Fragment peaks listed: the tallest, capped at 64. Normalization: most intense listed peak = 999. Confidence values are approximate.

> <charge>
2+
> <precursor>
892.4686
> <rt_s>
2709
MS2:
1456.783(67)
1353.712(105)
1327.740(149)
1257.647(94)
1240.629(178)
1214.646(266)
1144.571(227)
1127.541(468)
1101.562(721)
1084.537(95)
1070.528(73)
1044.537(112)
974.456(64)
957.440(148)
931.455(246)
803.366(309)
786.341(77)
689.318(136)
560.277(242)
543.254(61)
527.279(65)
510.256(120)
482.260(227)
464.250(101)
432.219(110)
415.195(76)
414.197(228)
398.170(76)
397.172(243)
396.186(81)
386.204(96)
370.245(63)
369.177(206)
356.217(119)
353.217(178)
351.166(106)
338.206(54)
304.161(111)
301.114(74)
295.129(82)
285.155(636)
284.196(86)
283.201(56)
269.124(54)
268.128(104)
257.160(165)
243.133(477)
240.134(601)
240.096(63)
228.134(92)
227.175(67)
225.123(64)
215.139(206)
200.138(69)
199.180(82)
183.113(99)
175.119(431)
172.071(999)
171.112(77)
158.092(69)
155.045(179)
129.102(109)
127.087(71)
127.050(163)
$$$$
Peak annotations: 175.119 -> y1 +R; 304.161 -> y2 +E; 432.219 -> y3 +Q; 560.277 -> y4 +Q; 689.318 -> y5 +E; 803.366 -> y6 +N; 974.456 -> y7 +K[+43.0058]; 1144.571 -> y9 +GL; 1257.647 -> y10 +L; 172.071 -> b2 +GN; 285.155 -> b3 +L; 414.197 -> b4 +E; 527.279 -> b5 +L; 158.092 -> y1-NH3; 415.195 -> y3-NH3; 543.254 -> y4-NH3; 786.341 -> y6-NH3; 957.440 -> y7-NH3; 1070.528 -> y8-NH3; 1127.541 -> y9-NH3; 1240.629 -> y10-NH3; 1353.712 -> y11-NH3; 155.045 -> b2-NH3; 268.128 -> b3-NH3; 396.186 -> b4-H2O; 397.172 -> b4-NH3; 510.256 -> b5-NH3; 257.160 -> a3; 386.204 -> a4; 171.112 -> internal LG; 199.180 -> internal LL-CO; 200.138 -> internal NL-CO; 215.139 -> internal LE-CO; 225.123 -> internal LE-H2O; 227.175 -> internal LL; 228.134 -> internal NL; 243.133 -> internal LE; 284.196 -> internal LLG; 338.206 -> internal LEL-H2O; 356.217 -> internal LEL
Best candidate: GNLELLGLK[+43.0058]NEQQER [weak]
Precursor neutral mass: 1782.923 Da

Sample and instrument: Protease for the digest: trypsin. Frag. method: HCD.